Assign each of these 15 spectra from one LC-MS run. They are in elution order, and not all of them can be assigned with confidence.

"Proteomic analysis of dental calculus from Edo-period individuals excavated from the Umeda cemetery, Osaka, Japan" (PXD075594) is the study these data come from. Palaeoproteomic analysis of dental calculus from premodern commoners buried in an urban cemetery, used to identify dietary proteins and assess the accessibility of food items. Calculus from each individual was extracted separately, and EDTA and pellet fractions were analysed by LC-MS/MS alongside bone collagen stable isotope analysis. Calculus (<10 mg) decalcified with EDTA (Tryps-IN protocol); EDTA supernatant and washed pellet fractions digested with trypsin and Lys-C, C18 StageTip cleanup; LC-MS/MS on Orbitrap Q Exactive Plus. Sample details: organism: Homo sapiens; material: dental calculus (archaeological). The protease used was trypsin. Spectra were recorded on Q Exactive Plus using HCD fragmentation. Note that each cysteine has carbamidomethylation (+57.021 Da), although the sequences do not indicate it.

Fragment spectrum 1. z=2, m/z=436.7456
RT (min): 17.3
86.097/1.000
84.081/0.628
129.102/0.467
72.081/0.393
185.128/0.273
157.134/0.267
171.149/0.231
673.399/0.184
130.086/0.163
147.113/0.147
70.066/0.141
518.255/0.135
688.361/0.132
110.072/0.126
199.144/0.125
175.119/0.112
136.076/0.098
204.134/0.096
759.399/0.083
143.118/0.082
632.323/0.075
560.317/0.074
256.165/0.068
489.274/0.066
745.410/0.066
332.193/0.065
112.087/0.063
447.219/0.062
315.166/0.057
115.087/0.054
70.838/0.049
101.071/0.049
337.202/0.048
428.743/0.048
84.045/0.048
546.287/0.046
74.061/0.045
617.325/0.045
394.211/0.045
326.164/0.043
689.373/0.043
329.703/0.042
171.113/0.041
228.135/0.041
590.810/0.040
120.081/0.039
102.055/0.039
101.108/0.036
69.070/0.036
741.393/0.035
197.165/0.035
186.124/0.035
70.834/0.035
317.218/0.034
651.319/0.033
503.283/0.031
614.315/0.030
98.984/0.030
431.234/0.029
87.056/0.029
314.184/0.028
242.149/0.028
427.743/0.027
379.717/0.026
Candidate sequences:
1. LAAAGGDVAK	95%
Peak assignments: [(147.113, "y1"), (317.218, "y3"), (546.287, "y6"), (617.325, "y7"), (688.361, "y8"), (759.399, "y9"), (185.128, "b2"), (256.165, "b3"), (129.102, "y1-H2O"), (130.086, "y1-NH3"), (741.393, "y9-H2O"), (157.134, "a2"), (427.743, "precursor-H2O++"), (143.118, "internal VA-CO"), (171.113, "internal VA"), (72.081, "imm(V)"), (84.081, "imm(K-NH3)"), (86.097, "imm(L/I)"), (101.108, "imm(K)")]

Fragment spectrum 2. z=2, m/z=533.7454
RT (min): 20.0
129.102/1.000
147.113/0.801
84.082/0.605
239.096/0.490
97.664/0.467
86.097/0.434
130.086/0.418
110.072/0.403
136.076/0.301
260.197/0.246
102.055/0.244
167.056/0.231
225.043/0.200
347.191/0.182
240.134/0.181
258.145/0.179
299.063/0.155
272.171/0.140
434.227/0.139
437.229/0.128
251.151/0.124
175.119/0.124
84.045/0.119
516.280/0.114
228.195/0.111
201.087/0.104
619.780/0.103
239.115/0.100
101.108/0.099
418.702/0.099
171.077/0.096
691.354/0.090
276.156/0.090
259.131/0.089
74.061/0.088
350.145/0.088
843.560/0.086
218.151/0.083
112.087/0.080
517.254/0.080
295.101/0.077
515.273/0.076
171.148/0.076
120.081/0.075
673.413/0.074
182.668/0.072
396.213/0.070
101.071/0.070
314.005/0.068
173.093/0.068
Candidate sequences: unassigned

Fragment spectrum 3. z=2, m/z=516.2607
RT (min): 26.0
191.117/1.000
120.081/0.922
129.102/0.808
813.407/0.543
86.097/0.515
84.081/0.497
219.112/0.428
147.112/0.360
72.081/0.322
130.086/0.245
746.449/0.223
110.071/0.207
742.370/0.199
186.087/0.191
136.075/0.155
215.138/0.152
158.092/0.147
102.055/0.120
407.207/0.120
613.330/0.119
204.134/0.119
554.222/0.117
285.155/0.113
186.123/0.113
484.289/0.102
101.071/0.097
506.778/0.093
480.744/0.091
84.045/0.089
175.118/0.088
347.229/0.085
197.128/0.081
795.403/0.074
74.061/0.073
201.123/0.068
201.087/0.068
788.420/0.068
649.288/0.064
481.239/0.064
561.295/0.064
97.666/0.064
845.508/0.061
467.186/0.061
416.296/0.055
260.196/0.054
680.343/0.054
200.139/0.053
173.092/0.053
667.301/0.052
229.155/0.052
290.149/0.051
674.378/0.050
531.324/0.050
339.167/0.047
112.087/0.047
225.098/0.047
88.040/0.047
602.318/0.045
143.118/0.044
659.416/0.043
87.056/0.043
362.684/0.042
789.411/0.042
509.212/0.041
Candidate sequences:
1. AFAEEHSLK	99%
Peak assignments: [(147.112, "y1"), (260.196, "y2"), (347.229, "y3"), (484.289, "y4"), (613.330, "y5"), (742.370, "y6"), (813.407, "y7"), (407.207, "y7++"), (480.744, "y8++"), (219.112, "b2"), (290.149, "b3"), (129.102, "y1-H2O"), (130.086, "y1-NH3"), (362.684, "y6-H2O++"), (795.403, "y7-H2O"), (191.117, "a2"), (173.092, "internal AE-CO"), (201.087, "internal AE"), (201.123, "internal SL"), (225.098, "internal HS"), (467.186, "internal AEEH"), (84.045, "imm(E-H2O)"), (84.081, "imm(K-NH3)"), (86.097, "imm(L/I)"), (102.055, "imm(E)"), (110.071, "imm(H)"), (120.081, "imm(F)")]

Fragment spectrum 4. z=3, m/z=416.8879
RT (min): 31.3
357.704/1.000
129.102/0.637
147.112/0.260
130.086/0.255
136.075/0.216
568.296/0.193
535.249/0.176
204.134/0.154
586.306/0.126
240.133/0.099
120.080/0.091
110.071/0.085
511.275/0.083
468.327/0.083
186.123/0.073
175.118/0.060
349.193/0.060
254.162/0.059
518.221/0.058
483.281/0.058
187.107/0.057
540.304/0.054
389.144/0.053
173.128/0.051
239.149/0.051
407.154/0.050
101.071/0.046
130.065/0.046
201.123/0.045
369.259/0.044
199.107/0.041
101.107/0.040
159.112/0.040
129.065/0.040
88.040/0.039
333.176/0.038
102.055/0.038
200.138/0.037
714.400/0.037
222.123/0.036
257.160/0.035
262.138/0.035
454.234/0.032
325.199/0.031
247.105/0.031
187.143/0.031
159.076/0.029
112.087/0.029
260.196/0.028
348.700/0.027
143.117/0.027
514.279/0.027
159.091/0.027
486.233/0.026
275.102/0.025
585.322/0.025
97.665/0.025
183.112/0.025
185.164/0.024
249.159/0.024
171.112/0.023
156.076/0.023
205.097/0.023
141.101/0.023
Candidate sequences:
1. KQYDPRAWGK	80%
Peak assignments: [(147.112, "y1"), (204.134, "y2"), (714.400, "y6"), (357.704, "y6++"), (257.160, "b2"), (535.249, "b4"), (129.102, "y1-H2O"), (130.086, "y1-NH3"), (186.123, "y2-H2O"), (187.107, "y2-NH3"), (349.193, "y6-NH3++"), (239.149, "b2-H2O"), (240.133, "b2-NH3"), (120.080, "b2-H2O++"), (518.221, "b4-NH3"), (101.107, "a1"), (254.162, "internal PR"), (325.199, "internal PRA"), (407.154, "internal QYD"), (511.275, "internal PRAW"), (568.296, "internal PRAWG"), (88.040, "imm(D)"), (101.071, "imm(Q)"), (112.087, "imm(R-NH3)"), (136.075, "imm(Y)"), (159.091, "imm(W)")]

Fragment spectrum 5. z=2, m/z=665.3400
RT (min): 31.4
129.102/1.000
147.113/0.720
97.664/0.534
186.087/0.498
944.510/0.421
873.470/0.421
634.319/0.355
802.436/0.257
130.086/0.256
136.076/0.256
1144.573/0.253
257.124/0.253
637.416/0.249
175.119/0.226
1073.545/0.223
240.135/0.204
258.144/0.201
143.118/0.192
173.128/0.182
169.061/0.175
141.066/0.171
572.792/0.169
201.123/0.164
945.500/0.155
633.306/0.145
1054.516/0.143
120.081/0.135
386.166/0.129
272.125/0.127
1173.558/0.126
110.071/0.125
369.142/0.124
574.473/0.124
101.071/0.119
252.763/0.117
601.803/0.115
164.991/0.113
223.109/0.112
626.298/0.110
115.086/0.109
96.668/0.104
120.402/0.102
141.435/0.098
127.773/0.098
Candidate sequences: unidentified

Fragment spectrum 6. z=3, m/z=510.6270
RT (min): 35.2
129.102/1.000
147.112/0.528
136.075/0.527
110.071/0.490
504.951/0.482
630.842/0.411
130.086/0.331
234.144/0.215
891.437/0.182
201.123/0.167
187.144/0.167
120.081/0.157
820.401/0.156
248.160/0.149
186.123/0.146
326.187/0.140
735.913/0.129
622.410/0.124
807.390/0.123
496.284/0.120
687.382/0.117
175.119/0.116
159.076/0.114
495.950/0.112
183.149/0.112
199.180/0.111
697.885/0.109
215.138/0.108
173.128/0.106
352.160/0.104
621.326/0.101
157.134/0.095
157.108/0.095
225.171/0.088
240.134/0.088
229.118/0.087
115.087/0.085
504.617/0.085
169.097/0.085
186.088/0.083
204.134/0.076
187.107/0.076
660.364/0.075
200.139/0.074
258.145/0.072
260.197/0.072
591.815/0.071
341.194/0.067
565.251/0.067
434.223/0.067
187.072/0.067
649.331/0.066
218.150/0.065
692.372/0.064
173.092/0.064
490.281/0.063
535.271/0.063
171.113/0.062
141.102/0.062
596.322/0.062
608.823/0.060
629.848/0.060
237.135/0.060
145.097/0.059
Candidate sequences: no reliable match

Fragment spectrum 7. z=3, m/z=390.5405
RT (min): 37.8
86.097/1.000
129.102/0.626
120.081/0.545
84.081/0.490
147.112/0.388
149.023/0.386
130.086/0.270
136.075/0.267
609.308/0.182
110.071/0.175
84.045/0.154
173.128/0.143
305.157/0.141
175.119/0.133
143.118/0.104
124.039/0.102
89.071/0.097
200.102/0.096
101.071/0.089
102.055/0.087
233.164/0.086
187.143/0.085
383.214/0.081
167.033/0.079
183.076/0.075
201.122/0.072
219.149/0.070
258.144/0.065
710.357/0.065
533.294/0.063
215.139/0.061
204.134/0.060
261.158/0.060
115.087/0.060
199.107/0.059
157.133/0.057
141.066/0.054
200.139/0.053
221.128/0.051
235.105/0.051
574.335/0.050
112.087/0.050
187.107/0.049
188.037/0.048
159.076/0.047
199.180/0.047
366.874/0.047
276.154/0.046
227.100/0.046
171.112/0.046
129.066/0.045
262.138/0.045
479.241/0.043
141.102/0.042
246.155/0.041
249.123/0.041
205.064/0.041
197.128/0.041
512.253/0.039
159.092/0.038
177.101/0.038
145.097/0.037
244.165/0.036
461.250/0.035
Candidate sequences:
1. AQLFTPEHAR	95%
Peak assignments: [(175.119, "y1"), (246.155, "y2"), (383.214, "y3"), (512.253, "y4"), (609.308, "y5"), (305.157, "y5++"), (710.357, "y6"), (200.102, "b2"), (183.076, "b2-NH3"), (84.045, "imm(E-H2O)"), (86.097, "imm(L/I)"), (101.071, "imm(Q)"), (102.055, "imm(E)"), (110.071, "imm(H)"), (112.087, "imm(R-NH3)"), (120.081, "imm(F)")]

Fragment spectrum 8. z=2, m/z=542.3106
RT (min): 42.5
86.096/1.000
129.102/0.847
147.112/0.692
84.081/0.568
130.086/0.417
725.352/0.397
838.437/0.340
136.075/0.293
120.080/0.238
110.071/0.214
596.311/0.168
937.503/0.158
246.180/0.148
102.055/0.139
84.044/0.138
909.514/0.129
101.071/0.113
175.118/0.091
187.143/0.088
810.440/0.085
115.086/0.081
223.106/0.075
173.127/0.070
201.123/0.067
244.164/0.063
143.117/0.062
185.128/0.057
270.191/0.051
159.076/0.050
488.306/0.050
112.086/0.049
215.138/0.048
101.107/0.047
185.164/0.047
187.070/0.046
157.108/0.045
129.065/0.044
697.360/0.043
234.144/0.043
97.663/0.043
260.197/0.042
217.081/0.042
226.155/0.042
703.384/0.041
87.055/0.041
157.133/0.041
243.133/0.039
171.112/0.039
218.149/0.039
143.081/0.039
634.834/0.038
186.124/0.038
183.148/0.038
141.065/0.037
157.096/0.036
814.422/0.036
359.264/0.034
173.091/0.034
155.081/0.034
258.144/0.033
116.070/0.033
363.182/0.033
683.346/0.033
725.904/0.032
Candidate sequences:
1. RLPGGDELVK	80%
Peak assignments: [(147.112, "y1"), (246.180, "y2"), (359.264, "y3"), (488.306, "y4"), (814.422, "y8"), (270.191, "b2"), (596.311, "b6"), (725.352, "b7"), (363.182, "b7++"), (838.437, "b8"), (937.503, "b9"), (129.102, "y1-H2O"), (130.086, "y1-NH3"), (697.360, "a7"), (810.440, "a8"), (909.514, "a9"), (155.081, "internal PG"), (215.138, "internal EL-CO"), (243.133, "internal EL"), (84.044, "imm(E-H2O)"), (84.081, "imm(K-NH3)"), (86.096, "imm(L/I)"), (101.107, "imm(K)"), (102.055, "imm(E)"), (112.086, "imm(R-NH3)")]

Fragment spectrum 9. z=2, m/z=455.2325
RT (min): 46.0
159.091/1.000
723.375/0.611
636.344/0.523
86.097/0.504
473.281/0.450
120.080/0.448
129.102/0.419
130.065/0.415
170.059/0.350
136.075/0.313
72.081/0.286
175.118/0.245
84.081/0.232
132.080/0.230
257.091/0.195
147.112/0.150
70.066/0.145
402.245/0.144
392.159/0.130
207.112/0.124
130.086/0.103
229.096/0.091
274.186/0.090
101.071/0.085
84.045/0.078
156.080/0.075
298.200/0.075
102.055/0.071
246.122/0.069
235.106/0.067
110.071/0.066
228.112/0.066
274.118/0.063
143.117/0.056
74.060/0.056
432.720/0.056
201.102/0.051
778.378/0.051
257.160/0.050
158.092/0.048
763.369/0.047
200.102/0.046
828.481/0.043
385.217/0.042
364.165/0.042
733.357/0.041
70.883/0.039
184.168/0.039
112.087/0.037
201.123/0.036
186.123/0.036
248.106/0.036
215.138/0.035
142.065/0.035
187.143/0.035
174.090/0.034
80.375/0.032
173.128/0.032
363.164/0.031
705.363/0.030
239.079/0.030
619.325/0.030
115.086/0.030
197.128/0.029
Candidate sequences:
1. WSYAQVR	98%
Peak assignments: [(175.118, "y1"), (274.186, "y2"), (402.245, "y3"), (473.281, "y4"), (636.344, "y5"), (723.375, "y6"), (274.118, "b2"), (158.092, "y1-NH3"), (257.160, "y2-NH3"), (385.217, "y3-NH3"), (705.363, "y6-H2O"), (246.122, "a2"), (200.102, "internal AQ"), (207.112, "internal YA-CO"), (235.106, "internal YA"), (363.164, "internal YAQ"), (72.081, "imm(V)"), (84.045, "imm(Q-NH3)"), (101.071, "imm(Q)"), (112.087, "imm(R-NH3)"), (136.075, "imm(Y)"), (159.091, "imm(W)")]

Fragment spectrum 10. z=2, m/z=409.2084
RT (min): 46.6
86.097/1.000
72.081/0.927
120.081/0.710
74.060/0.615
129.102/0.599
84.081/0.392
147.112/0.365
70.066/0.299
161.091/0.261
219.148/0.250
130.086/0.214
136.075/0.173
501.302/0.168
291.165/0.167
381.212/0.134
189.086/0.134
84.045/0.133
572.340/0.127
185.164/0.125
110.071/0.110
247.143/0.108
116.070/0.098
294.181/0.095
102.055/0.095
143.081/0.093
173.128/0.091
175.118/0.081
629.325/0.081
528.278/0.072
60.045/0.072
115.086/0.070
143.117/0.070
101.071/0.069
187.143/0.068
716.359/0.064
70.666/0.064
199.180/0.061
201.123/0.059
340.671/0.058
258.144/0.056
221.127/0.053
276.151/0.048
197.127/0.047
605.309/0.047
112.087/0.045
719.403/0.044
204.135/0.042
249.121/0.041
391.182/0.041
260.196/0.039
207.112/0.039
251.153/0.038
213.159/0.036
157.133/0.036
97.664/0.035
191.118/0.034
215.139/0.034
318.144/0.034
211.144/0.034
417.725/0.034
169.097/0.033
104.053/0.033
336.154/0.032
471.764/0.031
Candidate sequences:
1. TSTFSFK	95%
Peak assignments: [(147.112, "y1"), (294.181, "y2"), (381.212, "y3"), (528.278, "y4"), (629.325, "y5"), (716.359, "y6"), (189.086, "b2"), (129.102, "y1-H2O"), (130.086, "y1-NH3"), (74.060, "a1"), (161.091, "a2"), (318.144, "internal STF-H2O"), (336.154, "internal STF"), (60.045, "imm(S)"), (84.081, "imm(K-NH3)"), (120.081, "imm(F)")]

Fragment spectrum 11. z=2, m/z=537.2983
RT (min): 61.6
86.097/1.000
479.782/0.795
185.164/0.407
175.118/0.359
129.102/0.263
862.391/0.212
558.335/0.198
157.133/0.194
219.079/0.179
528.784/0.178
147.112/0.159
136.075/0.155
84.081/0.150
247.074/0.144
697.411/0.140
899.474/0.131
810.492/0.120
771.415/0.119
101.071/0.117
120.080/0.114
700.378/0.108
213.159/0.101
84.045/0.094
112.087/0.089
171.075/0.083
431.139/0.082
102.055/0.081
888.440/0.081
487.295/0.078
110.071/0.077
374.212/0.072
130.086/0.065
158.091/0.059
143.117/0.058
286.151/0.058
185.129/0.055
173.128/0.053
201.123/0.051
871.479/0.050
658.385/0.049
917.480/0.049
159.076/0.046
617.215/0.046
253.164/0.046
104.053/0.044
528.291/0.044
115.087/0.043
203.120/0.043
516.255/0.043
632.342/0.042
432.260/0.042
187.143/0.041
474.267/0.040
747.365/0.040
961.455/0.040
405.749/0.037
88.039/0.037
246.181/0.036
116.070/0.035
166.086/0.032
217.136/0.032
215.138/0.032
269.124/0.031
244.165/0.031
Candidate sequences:
1. DMLRALAQR	98%
Peak assignments: [(175.118, "y1"), (374.212, "y3"), (487.295, "y4"), (558.335, "y5"), (479.782, "y8++"), (247.074, "b2"), (516.255, "b4"), (700.378, "b6"), (771.415, "b7"), (899.474, "b8"), (158.091, "y1-NH3"), (286.151, "y2-NH3"), (697.411, "y6-NH3"), (810.492, "y7-NH3"), (405.749, "y7-NH3++"), (88.039, "a1"), (219.079, "a2"), (871.479, "a8"), (528.291, "precursor-H2O++"), (528.784, "precursor-NH3++"), (157.133, "internal AL-CO"), (185.129, "internal AL"), (84.045, "imm(Q-NH3)"), (86.097, "imm(L/I)"), (101.071, "imm(Q)"), (104.053, "imm(M)"), (112.087, "imm(R-NH3)")]

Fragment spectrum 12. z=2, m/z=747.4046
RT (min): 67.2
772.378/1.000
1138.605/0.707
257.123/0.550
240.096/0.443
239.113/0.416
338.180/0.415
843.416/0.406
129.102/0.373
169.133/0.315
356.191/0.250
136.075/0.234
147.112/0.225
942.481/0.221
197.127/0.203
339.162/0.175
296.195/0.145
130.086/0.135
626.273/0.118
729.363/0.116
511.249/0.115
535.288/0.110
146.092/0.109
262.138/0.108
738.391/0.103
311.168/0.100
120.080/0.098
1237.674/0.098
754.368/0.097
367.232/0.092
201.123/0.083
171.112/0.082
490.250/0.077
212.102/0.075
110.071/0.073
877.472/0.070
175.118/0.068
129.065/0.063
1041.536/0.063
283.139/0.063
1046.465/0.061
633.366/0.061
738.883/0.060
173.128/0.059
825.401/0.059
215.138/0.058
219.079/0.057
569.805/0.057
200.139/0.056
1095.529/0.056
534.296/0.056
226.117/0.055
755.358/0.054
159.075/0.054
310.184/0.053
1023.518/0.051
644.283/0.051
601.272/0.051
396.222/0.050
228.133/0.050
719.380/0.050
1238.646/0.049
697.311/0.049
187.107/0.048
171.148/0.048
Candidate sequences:
1. QQVPVVAPGQLDDK	99%
Peak assignments: [(147.112, "y1"), (262.138, "y2"), (490.250, "y4"), (772.378, "y7"), (843.416, "y8"), (942.481, "y9"), (1138.605, "y11"), (569.805, "y11++"), (1237.674, "y12"), (257.123, "b2"), (356.191, "b3"), (129.102, "y1-H2O"), (130.086, "y1-NH3"), (754.368, "y7-H2O"), (755.358, "y7-NH3"), (825.401, "y8-H2O"), (239.113, "b2-H2O"), (240.096, "b2-NH3"), (338.180, "b3-H2O"), (339.162, "b3-NH3"), (534.296, "b5-H2O"), (535.288, "b5-NH3"), (633.366, "b6-H2O"), (738.391, "precursor-H2O++"), (738.883, "precursor-NH3++"), (169.133, "internal VP-CO"), (171.112, "internal VA"), (197.127, "internal VP"), (200.139, "internal QV-CO"), (226.117, "internal APG"), (228.133, "internal QV"), (283.139, "internal PGQ"), (296.195, "internal VPV"), (367.232, "internal PVVA"), (396.222, "internal PGQL"), (511.249, "internal PGQLD"), (626.273, "internal PGQLDD")]

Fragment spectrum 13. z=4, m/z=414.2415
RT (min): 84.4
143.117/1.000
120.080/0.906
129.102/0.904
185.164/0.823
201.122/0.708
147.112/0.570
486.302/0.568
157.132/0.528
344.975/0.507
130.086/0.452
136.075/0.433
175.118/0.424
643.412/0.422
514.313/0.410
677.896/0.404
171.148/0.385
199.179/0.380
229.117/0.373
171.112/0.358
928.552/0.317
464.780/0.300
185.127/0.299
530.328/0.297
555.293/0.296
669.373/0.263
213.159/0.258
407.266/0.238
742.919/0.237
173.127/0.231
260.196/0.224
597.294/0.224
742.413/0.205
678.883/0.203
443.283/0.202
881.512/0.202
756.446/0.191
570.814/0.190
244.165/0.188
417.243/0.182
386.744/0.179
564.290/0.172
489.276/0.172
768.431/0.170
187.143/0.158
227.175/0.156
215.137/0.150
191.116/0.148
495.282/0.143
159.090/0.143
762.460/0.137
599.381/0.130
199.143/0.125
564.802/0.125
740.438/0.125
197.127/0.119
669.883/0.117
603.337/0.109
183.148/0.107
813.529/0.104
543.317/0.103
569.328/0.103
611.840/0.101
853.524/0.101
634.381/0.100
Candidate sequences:
1. AVESIRELGWRLPK	90%
Peak assignments: [(147.112, "y1"), (244.165, "y2"), (756.446, "y6"), (634.381, "y10++"), (677.896, "y11++"), (742.413, "y12++"), (495.282, "y12+++"), (171.112, "b2"), (129.102, "y1-H2O"), (130.086, "y1-NH3"), (569.328, "y9-NH3++"), (143.117, "a2"), (159.090, "imm(W)"), (742.919, "y12++ isotope")]

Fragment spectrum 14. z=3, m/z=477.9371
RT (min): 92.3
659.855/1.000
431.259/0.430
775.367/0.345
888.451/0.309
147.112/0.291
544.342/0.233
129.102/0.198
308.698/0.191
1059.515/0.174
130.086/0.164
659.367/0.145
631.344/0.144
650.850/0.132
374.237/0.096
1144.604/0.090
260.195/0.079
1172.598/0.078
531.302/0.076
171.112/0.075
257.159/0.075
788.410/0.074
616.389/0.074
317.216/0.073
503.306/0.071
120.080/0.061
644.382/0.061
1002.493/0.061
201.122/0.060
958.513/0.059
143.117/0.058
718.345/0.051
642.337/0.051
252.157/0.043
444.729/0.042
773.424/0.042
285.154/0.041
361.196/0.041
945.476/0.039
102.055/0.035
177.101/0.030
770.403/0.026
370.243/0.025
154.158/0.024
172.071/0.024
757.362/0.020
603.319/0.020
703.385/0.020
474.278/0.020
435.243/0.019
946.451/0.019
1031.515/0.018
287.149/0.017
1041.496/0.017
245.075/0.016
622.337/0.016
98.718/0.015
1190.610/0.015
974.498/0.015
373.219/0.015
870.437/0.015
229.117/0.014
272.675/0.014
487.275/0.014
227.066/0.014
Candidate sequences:
1. VLVM[Oxidation]LDELGWIK	50%
Peak assignments: [(147.112, "y1"), (260.195, "y2"), (503.306, "y4"), (252.157, "y4++"), (616.389, "y5"), (308.698, "y5++"), (373.219, "y6++"), (487.275, "y8++"), (1172.598, "b10"), (129.102, "y1-H2O"), (130.086, "y1-NH3"), (102.055, "imm(E)")]

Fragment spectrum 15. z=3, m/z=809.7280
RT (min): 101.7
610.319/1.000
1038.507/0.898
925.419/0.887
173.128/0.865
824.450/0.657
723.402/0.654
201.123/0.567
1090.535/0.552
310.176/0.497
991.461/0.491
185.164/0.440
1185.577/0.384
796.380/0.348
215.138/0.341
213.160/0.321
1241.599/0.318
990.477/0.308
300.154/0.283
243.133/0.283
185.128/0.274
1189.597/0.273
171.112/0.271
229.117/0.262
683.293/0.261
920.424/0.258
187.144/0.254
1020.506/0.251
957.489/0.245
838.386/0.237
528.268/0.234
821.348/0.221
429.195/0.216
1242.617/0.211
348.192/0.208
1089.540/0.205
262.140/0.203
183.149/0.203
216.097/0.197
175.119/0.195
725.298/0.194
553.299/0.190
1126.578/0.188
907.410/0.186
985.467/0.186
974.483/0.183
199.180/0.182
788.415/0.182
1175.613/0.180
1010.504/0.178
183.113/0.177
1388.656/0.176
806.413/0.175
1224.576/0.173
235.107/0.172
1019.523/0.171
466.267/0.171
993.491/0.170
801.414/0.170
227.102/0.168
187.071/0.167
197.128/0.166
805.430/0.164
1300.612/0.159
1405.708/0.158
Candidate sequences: no confident match